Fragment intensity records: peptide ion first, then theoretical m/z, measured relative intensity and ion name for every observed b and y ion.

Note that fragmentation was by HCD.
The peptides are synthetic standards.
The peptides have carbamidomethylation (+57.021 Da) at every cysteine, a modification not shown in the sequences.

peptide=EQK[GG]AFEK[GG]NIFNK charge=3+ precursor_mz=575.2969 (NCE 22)
(147.113 21)(y(1)) (258.108 15)(b(2)) (261.156 37)(y(2)) (408.224 49)(y(3)) (439.248 35)(y(6)^2)
(503.769 35)(y(7)^2) (521.308 22)(y(4)) (545.270 9)(b(7)^2) (577.304 42)(y(8)^2) (612.822 36)(y(9)^2)
(635.351 40)(y(5)) (658.833 11)(b(9)^2) (732.367 14)(b(10)^2) (733.891 100)(y(10)^2) (789.389 15)(b(11)^2)
(877.489 19)(y(6)) (1006.532 12)(y(7))

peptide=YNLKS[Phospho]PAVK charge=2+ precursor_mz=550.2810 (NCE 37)
(147.113 80)(y(1)) (246.181 45)(y(2)) (278.114 100)(b(2)) (317.218 7)(y(3)) (391.198 12)(b(3))
(411.728 5)(y(7)^2) (414.271 92)(y(4)) (468.749 12)(y(8)^2) (581.269 13)(y(5)) (709.364 14)(y(6))
(822.448 12)(y(7))

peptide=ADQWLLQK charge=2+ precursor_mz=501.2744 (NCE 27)
(147.113 49)(y(1)) (187.071 74)(b(2)) (275.171 47)(y(2)) (315.130 50)(b(3)) (388.255 87)(y(3))
(408.242 27)(y(6)^2) (465.756 8)(y(7)^2) (501.209 16)(b(4)) (501.340 80)(y(4)) (614.293 12)(b(5))
(687.419 100)(y(5)) (727.377 5)(b(6)) (815.477 35)(y(6)) (855.436 2)(b(7)) (930.504 14)(y(7))

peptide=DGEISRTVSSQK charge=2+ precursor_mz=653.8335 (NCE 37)
(147.113 78)(y(1)) (173.056 46)(b(2)) (275.171 13)(y(2)) (302.098 100)(b(3)) (362.203 25)(y(3))
(380.185 4)(b(7)^2) (415.182 5)(b(4)) (446.746 6)(y(8)^2) (449.235 30)(y(4)) (473.235 4)(b(9)^2)
(502.214 3)(b(5)) (503.288 18)(y(9)^2) (548.304 7)(y(5)) (567.809 6)(y(10)^2) (596.320 44)(y(11)^2)
(649.352 8)(y(6)) (658.315 17)(b(6)) (759.363 28)(b(7)) (805.453 9)(y(7)) (858.432 43)(b(8))
(892.485 52)(y(8)) (945.464 43)(b(9)) (1032.496 55)(b(10)) (1160.554 38)(b(11))

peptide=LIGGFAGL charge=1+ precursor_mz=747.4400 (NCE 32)
(132.102 32)(y(1)) (189.123 38)(y(2)) (227.175 81)(b(2)) (260.160 100)(y(3)) (284.197 30)(b(3))
(341.218 51)(b(4)) (407.229 26)(y(4)) (521.272 34)(y(6)) (559.324 32)(b(6)) (616.345 23)(b(7))

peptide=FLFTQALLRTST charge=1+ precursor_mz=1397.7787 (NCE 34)
(261.160 54)(b(2)) (408.228 26)(b(3)) (464.246 41)(y(4)) (509.276 33)(b(4)) (577.330 28)(y(5))
(637.334 26)(b(5)) (708.372 100)(b(6)) (761.452 28)(y(7)) (821.456 52)(b(7)) (934.540 19)(b(8))
(1090.641 76)(b(9)) (1250.710 48)(y(11)) (1278.720 27)(b(11))